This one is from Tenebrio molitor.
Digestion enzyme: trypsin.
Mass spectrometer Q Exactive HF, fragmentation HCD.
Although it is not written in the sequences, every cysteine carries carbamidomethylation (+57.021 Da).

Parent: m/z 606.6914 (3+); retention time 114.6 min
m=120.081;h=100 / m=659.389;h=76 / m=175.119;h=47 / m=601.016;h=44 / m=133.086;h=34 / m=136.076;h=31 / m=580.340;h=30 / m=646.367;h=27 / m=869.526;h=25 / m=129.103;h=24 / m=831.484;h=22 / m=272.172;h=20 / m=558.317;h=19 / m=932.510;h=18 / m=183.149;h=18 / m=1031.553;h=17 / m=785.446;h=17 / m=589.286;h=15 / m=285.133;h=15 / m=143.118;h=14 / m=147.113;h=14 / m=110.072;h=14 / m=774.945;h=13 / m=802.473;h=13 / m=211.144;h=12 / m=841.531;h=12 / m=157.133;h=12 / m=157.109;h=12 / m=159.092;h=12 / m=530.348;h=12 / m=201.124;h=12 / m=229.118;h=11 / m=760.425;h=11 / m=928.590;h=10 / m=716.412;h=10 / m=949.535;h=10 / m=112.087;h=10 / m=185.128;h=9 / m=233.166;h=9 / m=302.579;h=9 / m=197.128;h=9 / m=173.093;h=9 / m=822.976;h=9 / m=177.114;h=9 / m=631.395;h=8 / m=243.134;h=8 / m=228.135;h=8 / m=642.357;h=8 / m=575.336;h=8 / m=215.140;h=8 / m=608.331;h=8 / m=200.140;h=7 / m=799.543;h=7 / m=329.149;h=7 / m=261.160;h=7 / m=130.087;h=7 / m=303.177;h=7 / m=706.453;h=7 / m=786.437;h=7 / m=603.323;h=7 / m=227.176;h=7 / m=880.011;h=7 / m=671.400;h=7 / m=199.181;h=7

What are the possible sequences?
  RLFIEPIFNLFRPR (prob. 99%)

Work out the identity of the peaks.
112.087 R-NH3 immonium, 120.081 F immonium, 157.109 y1-H2O, 175.119 y1, 183.149 internal PI-CO, 200.140 internal NL-CO, 211.144 internal PI, 215.140 internal IE-CO, 228.135 internal NL, 233.166 internal LF-CO, 243.134 internal IE, 261.160 internal LF, 272.172 y2, 530.348 b4, 558.317 y4-NH3, 575.336 y4, 580.340 y9++, 601.016 prec-NH3+++, 631.395 a5, 642.357 b5-NH3, 659.389 b5, 671.400 y5-NH3, 774.945 y12++, 785.446 y6-NH3, 802.473 y6, 822.976 y13-NH3++, 831.484 y13++, 841.531 a7, 869.526 b7, 932.510 y7-NH3, 949.535 y7